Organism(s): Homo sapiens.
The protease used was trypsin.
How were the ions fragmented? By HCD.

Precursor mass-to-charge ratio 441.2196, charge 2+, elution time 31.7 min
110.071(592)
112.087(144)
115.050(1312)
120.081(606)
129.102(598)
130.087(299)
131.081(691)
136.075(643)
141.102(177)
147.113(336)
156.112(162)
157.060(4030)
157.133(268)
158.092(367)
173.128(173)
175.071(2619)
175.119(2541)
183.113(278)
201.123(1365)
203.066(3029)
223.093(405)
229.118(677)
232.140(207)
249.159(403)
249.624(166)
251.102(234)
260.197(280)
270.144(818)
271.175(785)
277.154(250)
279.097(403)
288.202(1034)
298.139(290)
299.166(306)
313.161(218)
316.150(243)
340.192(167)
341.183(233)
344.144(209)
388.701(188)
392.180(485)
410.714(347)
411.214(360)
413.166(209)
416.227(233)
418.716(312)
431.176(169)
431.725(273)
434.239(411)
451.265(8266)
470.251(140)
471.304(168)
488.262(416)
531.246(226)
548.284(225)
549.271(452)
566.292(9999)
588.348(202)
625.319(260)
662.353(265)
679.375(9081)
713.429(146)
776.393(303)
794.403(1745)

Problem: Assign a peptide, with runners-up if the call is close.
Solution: SDLDYIR - 99%

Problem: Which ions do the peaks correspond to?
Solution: 566.292 = y4; 679.375 = y5; 451.265 = y3; 203.066 = b2; 175.071 = a2; 175.119 = y1; 794.403 = y6; 201.123 = int(DL-CO); 288.202 = y2; 271.175 = y2-NH3; 229.118 = int(DL); 136.075 = immonium Y; 392.180 = int(LDY); 549.271 = y4-NH3; 434.239 = y3-NH3; 279.097 = int(DY); 249.159 = int(YI-CO); 158.092 = y1-NH3; 776.393 = y6-H2O; 298.139 = b3-H2O; 662.353 = y5-NH3; 277.154 = int(YI); 316.150 = b3; 251.102 = int(DY-CO); 548.284 = y4-H2O; 413.166 = b4-H2O; 344.144 = int(DLD); 388.701 = y6-H2O²⁺; 431.176 = b4; 340.192 = y5²⁺; 112.087 = immonium R-NH3

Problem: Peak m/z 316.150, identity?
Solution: At m/z 316.150: b3, corresponding to the first 3 residues (SDL), charge 1+.

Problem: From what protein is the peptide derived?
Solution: A-kinase anchor protein 9 (AKAP9, Q99996), residues 3835 to 3841.

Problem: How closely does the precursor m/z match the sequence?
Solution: Expected m/z 441.2218; deviation -5.0 ppm.